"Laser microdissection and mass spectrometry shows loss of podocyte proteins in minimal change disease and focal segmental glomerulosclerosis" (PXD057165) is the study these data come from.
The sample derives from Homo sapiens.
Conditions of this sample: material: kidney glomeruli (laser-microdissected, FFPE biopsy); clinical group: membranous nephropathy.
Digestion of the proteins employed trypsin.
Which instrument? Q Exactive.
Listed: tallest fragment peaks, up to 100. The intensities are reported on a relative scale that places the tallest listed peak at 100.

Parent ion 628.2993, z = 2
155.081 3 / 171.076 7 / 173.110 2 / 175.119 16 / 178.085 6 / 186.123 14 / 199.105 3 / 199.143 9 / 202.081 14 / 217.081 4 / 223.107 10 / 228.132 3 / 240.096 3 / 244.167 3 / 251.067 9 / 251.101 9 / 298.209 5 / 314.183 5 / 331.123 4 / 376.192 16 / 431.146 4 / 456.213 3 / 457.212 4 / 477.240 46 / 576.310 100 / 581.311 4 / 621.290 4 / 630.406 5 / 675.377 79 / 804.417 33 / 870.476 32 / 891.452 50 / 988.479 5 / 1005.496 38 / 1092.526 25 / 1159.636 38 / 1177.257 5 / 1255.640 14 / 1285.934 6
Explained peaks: y1 175.119 | internal VV 199.143 | internal SN 202.081 | internal SE 217.081 | a2 223.107 | b2 251.101 | internal NSE 331.123 | y4 376.192 | y5 477.240 | y6 576.310 | y7 675.377 | y8 804.417 | y9 891.452 | y10-NH3 988.479 | y10 1005.496 | y11 1092.526
Best candidate: YSNSEVVTGSGR (99%)
Formula: C51H82N16O21; Theoretical neutral mass: 1254.5840 Da; Bond coverage: 9 of 11; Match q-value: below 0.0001; Protein's organism: Homo sapiens; Observed mass: 1254.584 Da; Order not shown by the fragments: G9-G11